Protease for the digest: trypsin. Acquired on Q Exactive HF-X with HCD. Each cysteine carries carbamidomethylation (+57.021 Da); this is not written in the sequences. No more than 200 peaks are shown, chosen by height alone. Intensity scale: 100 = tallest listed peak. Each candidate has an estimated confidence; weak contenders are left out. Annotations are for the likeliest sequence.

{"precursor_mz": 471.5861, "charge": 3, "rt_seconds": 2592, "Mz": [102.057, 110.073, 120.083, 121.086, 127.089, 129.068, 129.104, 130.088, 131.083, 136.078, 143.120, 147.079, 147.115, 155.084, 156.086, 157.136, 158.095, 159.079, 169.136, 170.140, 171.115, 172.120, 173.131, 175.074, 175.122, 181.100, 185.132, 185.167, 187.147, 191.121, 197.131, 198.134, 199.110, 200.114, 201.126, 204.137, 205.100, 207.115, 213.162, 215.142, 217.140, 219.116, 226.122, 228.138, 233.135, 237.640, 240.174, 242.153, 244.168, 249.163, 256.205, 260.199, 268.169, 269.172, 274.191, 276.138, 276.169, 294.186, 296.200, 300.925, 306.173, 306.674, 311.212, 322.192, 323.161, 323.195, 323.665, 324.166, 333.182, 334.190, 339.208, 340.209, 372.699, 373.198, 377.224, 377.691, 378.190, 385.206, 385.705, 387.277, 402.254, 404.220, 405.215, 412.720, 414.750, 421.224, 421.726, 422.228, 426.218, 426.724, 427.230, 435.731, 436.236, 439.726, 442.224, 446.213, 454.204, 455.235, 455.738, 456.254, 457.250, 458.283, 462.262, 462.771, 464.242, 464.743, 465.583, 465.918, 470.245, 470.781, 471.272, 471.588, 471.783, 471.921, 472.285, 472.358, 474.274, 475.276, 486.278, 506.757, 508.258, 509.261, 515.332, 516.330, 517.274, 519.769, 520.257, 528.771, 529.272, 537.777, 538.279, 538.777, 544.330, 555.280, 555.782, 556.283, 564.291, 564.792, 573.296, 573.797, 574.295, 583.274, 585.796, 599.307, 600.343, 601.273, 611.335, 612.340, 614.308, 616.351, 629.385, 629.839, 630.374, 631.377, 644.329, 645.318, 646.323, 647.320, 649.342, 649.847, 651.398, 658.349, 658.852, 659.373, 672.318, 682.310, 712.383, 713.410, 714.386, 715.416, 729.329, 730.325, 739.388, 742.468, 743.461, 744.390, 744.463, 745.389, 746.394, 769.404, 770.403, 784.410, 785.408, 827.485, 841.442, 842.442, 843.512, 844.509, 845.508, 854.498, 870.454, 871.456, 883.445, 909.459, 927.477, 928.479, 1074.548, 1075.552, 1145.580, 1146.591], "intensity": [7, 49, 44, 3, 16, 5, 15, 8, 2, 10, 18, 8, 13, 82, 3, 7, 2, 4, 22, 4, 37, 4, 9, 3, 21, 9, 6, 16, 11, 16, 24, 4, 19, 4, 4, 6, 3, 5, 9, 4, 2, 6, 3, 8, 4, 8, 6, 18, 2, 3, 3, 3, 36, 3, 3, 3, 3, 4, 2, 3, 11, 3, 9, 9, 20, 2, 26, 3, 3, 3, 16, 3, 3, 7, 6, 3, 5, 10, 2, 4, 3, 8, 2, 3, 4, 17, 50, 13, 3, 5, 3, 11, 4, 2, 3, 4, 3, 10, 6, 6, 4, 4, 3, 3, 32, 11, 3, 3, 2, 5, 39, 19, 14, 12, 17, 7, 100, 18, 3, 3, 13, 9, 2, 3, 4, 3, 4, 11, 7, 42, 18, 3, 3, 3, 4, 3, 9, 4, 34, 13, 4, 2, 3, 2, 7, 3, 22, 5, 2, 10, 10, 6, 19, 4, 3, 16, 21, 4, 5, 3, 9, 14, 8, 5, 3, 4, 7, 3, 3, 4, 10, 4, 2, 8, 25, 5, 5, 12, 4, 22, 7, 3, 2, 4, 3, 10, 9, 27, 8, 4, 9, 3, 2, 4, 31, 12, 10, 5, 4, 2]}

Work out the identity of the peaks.
y1 +R (175.122) | y2 +T (276.169) | y3 +T (377.224) | y4 +P (474.274) | y4^2+ (237.640) | y5 +H (611.335) | y5^2+ (306.173) | y6 +T (712.383) | y7 +G (769.404) | y7^2+ (385.206) | y8 +T (870.454) | y8^2+ (435.731) | y9 +G (927.477) | y9^2+ (464.242) | y10 +F (1074.548) | y10^2+ (537.777) | y11 +A (1145.580) | y11^2+ (573.296) | y12^2+ +L (629.839) | y13^2+ +G (658.349) | b2 +PG (155.084) | b3 +L (268.169) | b4 +A (339.208) | b5 +F (486.278) | y1-17 (158.095) | y4-17 (457.250) | y8-18^2+ (426.724) | y9-18 (909.459) | y9-18^2+ (455.235) | y10-18^2+ (528.771) | y11-18^2+ (564.291) | y13-18^2+ (649.342) | b9-18 (784.410) | a2 (127.089) | a3 (240.174) | a4 (311.212) | a5 (458.283) | precursor-18^3+ (465.583) | precursor^3+ (471.588) | internal GT-28 (131.083) | internal GL-28 (143.120) | internal LA-28 (157.136) | internal GT (159.079) | internal GL (171.115) | internal PT-18 (181.100) | internal LA (185.132) | internal AF-28 (191.121) | internal PT (199.110) | internal FG (205.100) | internal AF (219.116) | internal GLA (242.153) | internal AFG (276.138) | Imm-H (110.073) | Imm-F (120.083) | Imm-F 13C (121.086) | b2 13C (156.086) | internal GL 13C (172.120) | internal PT 13C (200.114) | b3 13C (269.172) | y5^2+ 13C (306.674) | b4 13C (340.209) | y7^2+ 13C (385.705) | y8^2+ 13C (436.236) | y9-18^2+ 13C (455.738) | y9^2+ 13C (464.743) | precursor-18^3+ 13C (465.918) | precursor^3+ 13C (471.921) | y4 13C (475.276) | y10-18^2+ 13C (529.272) | y10^2+ 13C (538.279) | y10^2+ 13C2 (538.777) | y11-18^2+ 13C (564.792) | y11^2+ 13C (573.797) | y11^2+ 13C2 (574.295) | y5 13C (612.340) | y13-18^2+ 13C (649.847) | y13^2+ 13C (658.852) | y7 13C (770.403) | b9-18 13C (785.408) | y8 13C (871.456) | y9 13C (928.479) | y10 13C (1075.552) | y11 13C (1146.591)

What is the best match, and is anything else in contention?
PGLAFGTGTHPTTR (0.99)

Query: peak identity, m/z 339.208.
m/z 339.208 represents b4, namely the first 4 residues (PGLA), charge 1+.

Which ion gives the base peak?
Assignment for m/z 474.274: y4, i.e. the last 4 residues (PTTR), charge 1+.

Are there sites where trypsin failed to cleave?
No missed sites.

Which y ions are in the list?
y1, y2, y3, y4, y5, y6, y7, y8, y9, y10, y11, y12 and y13.